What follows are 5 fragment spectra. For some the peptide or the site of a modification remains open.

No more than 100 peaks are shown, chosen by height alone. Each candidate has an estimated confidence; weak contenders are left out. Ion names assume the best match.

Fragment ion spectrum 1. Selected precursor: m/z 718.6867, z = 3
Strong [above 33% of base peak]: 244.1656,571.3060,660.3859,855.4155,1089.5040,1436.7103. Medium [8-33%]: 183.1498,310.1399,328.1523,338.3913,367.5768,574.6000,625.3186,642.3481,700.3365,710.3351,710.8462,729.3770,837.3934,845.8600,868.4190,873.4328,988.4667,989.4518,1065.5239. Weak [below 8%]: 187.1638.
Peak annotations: 244.1656 [y2 +PK] | 571.3060 [y5 +PET] | 642.3481 [y6 +A] | 729.3770 [y7 +S] | 873.4328 [y9 +GS] | 988.4667 [y10 +N[Deamidated]] | 1089.5040 [y11 +T] | 328.1523 [b3 +TPE] | 625.3186 [b6 +TPV] | 855.4155 [b8 +TE] | 310.1399 [b3-H2O] | 837.3934 [b8-H2O]
Likeliest peptide: TPETPVTEPITN[Deamidated]GSSAPETPK [very likely]
Elemental formula: C92H148N22O37
Bonds covered: 10 of 20

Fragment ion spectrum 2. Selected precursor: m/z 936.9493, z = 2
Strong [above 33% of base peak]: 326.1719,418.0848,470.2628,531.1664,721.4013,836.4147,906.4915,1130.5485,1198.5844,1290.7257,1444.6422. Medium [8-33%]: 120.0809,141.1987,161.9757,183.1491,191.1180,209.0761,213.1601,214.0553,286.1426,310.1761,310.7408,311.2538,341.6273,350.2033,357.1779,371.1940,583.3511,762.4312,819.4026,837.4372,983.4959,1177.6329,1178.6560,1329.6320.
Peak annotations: 721.4013 [y7] | 836.4147 [y8 +N[Deamidated]] | 983.4959 [y9 +F] | 1198.5844 [y11 +SQ] | 1329.6320 [y12 +M] | 1444.6422 [y13 +D] | 819.4026 [y8-NH3] | 191.1180 [a2] | 326.1719 [int. PLD] | 120.0809 [F immonium]
Likeliest peptide: AFPLDMSQFN[Deamidated]GLFGATR [very likely]
Elemental formula: C85H125N21O25S
Bonds covered: 6 of 16

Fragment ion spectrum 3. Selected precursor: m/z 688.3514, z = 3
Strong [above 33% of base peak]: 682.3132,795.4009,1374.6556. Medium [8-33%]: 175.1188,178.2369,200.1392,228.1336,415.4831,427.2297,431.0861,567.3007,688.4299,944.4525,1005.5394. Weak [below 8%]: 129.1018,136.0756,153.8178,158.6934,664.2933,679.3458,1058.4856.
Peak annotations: 175.1188 [y1 +R] | 682.3132 [y5] | 795.4009 [y6 +L] | 1005.5394 [y8 +PL] | 228.1336 [b2 +NL] | 427.2297 [b4 +AQ] | 200.1392 [a2] | 136.0756 [Y immonium]
Likeliest peptide: NLAQITTSDNPLLN[Deamidated]QYTR [likely]; NLAQITTSDNPLLNQ[Deamidated]YTR [long shot]

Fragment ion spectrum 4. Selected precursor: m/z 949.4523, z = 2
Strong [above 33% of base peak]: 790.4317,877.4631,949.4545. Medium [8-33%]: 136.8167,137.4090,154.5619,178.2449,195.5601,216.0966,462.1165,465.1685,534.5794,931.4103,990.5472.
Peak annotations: 790.4317 [y8] | 877.4631 [y9 +S] | 990.5472 [y10 +I] | 216.0966 [b2 +NT]
Likeliest peptide: NTNNNDSFISPSSSALTK as its M+1 isotope [toss-up]

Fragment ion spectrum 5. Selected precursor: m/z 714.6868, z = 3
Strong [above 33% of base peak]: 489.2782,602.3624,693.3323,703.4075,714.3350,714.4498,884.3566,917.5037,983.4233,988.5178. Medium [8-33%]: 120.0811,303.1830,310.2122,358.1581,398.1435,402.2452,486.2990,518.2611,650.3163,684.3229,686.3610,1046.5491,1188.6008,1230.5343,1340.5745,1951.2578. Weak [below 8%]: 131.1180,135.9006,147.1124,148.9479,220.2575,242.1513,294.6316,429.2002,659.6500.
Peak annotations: 402.2452 [y4] | 489.2782 [y5 +S] | 602.3624 [y6 +L] | 703.4075 [y7 +T] | 917.5037 [y9 +DV] | 1046.5491 [y10 +E] | 398.1435 [b3 +YN[Ammonia-loss]H] | 884.3566 [b8] | 983.4233 [b9 +V] | 1340.5745 [b12 +LED] | 358.1581 [int. LED]
Likeliest peptide: YN[Ammonia-loss]HVNSGEVLEDVTLSVAGR [toss-up]; YNHVN[Ammonia-loss]SGEVLEDVTLSVAGR [long shot]

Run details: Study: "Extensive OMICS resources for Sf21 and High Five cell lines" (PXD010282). The study covers Spodoptera frugiperda and Trichoplusia ni. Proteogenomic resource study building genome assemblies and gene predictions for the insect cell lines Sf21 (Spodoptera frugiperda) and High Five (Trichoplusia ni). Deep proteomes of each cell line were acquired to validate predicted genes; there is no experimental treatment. Enzyme: trypsin. Fragments with a clear isotope pattern were recalculated as singly charged ions.